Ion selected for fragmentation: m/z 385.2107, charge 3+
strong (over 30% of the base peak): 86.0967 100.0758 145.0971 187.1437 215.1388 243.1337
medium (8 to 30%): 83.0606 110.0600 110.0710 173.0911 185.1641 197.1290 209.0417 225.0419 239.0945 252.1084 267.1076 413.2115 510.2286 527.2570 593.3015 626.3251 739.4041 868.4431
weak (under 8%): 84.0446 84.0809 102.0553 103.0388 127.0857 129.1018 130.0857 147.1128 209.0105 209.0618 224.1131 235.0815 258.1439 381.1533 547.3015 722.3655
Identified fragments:
147.1128 y1
413.2115 y3
527.2570 y4
626.3251 y5
739.4041 y6
868.4431 y7
173.0911 b2
129.1018 y1-H2O
130.0857 y1-NH3
258.1439 y2-H2O
510.2286 y4-NH3
722.3655 y6-NH3
145.0971 a2
187.1437 internal-TL-CO
197.1290 internal-TL-H2O
215.1388 internal-TL
224.1131 internal-NH-CO
243.1337 internal-LE
252.1084 internal-NH
267.1076 internal-HE
84.0446 immonium E-H2O
84.0809 immonium K-NH3
86.0967 immonium L/I
102.0553 immonium E
110.0710 immonium H
Likeliest peptide: ATLELVNHEK
Conf.: near certain
Modifications: none
Precursor mass error: -3.1 ppm
Cleavages seen: 7 of 9
From protein: Neurofilament medium polypeptide (NEFM, A0ABI7YX24)
Organism: Felis catus
Precursor neutral mass: 1152.610 Da
Order not fixed by the main ion series: A1-T2, H8-E9

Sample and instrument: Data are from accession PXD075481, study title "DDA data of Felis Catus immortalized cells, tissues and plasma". The sample comes from Felis catus. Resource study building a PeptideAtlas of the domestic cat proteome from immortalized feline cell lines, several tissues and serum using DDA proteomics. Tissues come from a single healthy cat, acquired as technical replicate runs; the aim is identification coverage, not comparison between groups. Sample details: material: brain tissue; health: healthy. The proteins underwent trypsin digestion. MS2 spectra: HCD, acquired on Q Exactive HF.